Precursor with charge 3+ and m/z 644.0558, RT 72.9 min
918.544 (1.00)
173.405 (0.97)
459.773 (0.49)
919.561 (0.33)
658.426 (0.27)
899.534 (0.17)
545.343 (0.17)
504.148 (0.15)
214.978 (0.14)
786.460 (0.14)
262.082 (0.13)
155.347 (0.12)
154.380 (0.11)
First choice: AGFIVNALLIPYLLSAVR
Reliability: 0.90
PTMs: none | Calculated monoisotopic mass: 1929.1452 Da | Error: +0.2 ppm | Intensity explained: 53% | Backbone bonds with an ion: 5 of 17 | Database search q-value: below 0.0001 | Protein match: 3-hydroxybutyryl-CoA dehydrogenase (fadB21, A0A0D8FYK9) | Residues: 186-203 | Observed mass: 1929.146 Da | Residues the ladder does not order: A1-L8, P11-Y12, L14-R18
Assigned peaks: 459.773 [y8 2+], 545.343 [y5], 658.426 [y6], 786.460 [b8], 899.534 [b9], 918.544 [y8]

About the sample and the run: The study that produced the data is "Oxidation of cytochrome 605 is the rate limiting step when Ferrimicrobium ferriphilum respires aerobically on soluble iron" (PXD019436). Organism(s): Ferrimicrobium acidiphilum DSM 19497. Sample details: strain: DSM 19497; material: cells. Peptides were generated by digestion with trypsin. Spectra were acquired by HCD fragmentation; the instrument was Orbitrap Fusion.